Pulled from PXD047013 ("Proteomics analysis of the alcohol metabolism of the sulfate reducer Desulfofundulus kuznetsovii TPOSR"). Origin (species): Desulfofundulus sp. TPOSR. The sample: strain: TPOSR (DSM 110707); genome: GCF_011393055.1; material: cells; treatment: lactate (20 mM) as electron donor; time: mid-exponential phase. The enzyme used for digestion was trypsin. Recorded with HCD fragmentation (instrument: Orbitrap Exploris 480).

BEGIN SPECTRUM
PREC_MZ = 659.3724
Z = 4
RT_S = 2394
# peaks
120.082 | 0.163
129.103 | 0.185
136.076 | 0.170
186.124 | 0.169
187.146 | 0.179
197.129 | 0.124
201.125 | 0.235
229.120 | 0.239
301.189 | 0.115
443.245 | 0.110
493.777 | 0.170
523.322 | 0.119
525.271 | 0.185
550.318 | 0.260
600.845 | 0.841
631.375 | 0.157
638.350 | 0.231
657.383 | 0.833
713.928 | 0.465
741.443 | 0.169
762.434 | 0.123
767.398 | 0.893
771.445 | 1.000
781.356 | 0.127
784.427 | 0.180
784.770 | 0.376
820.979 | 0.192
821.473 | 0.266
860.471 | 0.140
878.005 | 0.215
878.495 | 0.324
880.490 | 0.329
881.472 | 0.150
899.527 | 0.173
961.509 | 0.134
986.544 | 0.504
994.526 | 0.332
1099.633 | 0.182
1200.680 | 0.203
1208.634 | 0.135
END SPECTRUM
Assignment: IPVNVDELNVDLLTISGHKIYGPK
Estimated confidence: 98%
Formula: C120H196N30O36 | Theoretical neutral mass: 2633.4429 Da | Precursor mass error: +6.7 ppm | Bond coverage: 13 of 23 | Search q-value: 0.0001 | Protein match: Cysteine desulfurase IscS (iscS, A0A1M6IDC8) | Observed mass: 2633.460 Da | Stretches of unproven order: I1-V5, G17-Y21, G22-K24
Explained peaks:
771.45,y14++
767.40,b7+
600.85,y11++
657.38,y12++
986.54,y9+
713.93,y13++
994.53,b9+
880.49,b8+
821.47,y15++ 13C
550.32,y10++
229.12,internal-DL
201.13,internal-IS
638.35,b6+
878.01,y16++
1200.68,y11+
820.98,y15++
129.10,y1-H2O+
525.27,internal-PVNVD
1099.63,y10+
899.53,y8+
136.08,imm Y
493.78,y9++
1208.63,b11+
197.13,internal-PV
762.43,y14-H2O++
523.32,b5+
301.19,y3+